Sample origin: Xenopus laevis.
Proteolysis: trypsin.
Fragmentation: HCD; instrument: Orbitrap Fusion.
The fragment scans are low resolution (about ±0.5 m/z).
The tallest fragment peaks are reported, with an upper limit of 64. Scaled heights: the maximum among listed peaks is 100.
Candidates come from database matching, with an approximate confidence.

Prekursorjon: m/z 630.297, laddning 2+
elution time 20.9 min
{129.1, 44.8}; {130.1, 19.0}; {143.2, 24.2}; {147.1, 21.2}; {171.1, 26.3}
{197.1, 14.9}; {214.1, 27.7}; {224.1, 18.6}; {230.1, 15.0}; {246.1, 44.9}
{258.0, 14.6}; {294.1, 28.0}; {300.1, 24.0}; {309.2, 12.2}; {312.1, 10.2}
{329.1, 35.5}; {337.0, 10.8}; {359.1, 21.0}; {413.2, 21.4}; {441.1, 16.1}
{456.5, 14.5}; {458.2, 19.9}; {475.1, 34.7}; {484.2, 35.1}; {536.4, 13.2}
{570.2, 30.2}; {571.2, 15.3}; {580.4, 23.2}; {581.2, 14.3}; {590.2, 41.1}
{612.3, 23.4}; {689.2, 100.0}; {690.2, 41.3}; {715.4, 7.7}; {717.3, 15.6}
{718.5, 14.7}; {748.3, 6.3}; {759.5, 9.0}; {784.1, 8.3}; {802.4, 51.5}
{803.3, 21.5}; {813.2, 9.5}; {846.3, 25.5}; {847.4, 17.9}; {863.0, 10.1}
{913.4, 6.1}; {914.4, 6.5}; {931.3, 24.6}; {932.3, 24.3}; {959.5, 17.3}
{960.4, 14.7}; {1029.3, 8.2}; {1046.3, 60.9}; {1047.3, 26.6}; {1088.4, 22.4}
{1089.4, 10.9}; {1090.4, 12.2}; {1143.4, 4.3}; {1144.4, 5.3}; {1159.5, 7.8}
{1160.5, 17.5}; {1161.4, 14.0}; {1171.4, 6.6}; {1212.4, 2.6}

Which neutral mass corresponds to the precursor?
A neutral mass of 1258.579 Da follows from (m/z − 1.00728) × 2.

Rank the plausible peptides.
VNDEIVDNDAR
Match confidence: firm, 99%
Runners-up: none found

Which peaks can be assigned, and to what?
y2	246.1
y4	475.1
y5	590.2
y6	689.2
y7	802.4
y8	931.3
y9	1046.3
y10	1160.5
b2	214.1
b3	329.1
b4	458.2
y8-H2O	913.4
y8-NH3	914.4
y10-NH3	1143.4
b2-NH3	197.1
b3-NH3	312.1
b4-NH3	441.1
y6 isotope	690.2
y7 isotope	803.3
y9 isotope	1047.3
y10 isotope	1161.4

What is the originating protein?
Annexin (XELAEV_18010117mg, A0A974DTL0), residues 186 to 196 (not unique: other genes encoding it, 2).

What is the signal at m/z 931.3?
m/z 931.3 is due to y8, that is, the last 8 residues (EIVDNDAR), charge 1+.

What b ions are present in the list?
b2, b3 and b4.

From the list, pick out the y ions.
y2, y4, y5, y6, y7, y8, y9 and y10.